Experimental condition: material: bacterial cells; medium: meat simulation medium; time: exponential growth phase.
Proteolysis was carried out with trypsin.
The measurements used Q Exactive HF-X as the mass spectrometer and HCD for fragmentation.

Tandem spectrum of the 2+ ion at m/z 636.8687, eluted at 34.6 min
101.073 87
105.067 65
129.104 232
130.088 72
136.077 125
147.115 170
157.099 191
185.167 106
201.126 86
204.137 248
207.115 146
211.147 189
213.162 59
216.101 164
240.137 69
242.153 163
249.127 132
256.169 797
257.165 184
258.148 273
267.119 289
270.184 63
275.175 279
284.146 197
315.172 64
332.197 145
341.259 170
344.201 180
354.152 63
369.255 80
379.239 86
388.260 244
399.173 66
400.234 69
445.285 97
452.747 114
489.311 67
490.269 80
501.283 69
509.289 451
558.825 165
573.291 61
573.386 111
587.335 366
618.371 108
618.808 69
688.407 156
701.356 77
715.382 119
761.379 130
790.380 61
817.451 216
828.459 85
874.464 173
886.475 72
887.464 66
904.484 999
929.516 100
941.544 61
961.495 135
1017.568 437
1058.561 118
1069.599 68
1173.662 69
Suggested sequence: VGVISEDKIQGK
Conf.: 0.99
Other contenders: none in contention
Monoisotopic mass: 1271.7085 Da | Mass error: +11.3 ppm | Intensity explained: 59% | Bonds covered: 10 of 11 | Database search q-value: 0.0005 | From protein: Aldehyde-alcohol dehydrogenase (adhE, A0AB35G039) | Precursor neutral mass: 1271.723 Da
What each peak is: y(1) at 147.115, y(2) at 204.137, y(3) at 332.197, y(4) at 445.285, y(6) at 688.407, y(7) at 817.451, y(8) at 904.484, y(8)++ at 452.747, y(9) at 1017.568, y(9)++ at 509.289, y(10)++ at 558.825, y(11) at 1173.662, y(11)++ at 587.335, b(2) at 157.099, b(3) at 256.169, b(4) at 369.255, b(8) at 828.459, b(9) at 941.544, b(10) at 1069.599, y(1)-NH3 at 130.088, y(3)-NH3 at 315.172, y(8)-H2O at 886.475, y(8)-NH3 at 887.464, a(2) at 129.104, a(4) at 341.259, VI-CO internal at 185.167, IS internal at 201.126, VI internal at 213.162, IQ internal at 242.153, GVI internal at 270.184, imm Q at 101.073